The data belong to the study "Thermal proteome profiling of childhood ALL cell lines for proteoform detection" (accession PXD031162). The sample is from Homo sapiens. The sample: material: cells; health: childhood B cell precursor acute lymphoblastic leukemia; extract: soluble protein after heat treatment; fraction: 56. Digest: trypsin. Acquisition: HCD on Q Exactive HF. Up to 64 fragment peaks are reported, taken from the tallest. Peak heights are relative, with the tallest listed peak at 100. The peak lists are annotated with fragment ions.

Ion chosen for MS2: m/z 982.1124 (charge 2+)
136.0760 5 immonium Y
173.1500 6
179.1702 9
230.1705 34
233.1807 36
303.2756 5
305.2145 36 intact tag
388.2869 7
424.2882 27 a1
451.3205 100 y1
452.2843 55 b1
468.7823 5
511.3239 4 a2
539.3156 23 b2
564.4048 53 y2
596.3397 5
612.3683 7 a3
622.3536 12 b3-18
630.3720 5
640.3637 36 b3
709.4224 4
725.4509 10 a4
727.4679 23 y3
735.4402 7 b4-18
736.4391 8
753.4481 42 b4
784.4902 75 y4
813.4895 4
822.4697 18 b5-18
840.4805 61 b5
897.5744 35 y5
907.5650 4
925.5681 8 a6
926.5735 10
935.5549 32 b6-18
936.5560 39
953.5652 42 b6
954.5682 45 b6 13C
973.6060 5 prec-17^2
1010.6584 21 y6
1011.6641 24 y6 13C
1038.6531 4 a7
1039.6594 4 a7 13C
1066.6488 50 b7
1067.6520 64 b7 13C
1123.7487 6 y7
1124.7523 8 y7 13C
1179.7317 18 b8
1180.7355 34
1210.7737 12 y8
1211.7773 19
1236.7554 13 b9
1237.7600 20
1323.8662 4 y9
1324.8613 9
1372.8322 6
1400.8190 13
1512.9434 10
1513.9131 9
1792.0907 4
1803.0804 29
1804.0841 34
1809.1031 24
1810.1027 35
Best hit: (tmtpro)-FSTLSLLLGYLK(tmtpro), very high, 99%
Mods: a TMTpro tag on the N-terminus and a TMTpro tag on K12
Molecular formula: C82[13C]14H157N15[15N]4O23
Monoisotopic mass: 1962.2051 Da
Precursor mass error: +2.6 ppm
Share of listed intensity explained: 70%
Cleavages seen: 11 of 11
From protein: TELO2-interacting protein 1 homolog (TTI1, O43156)
Residues: 398-409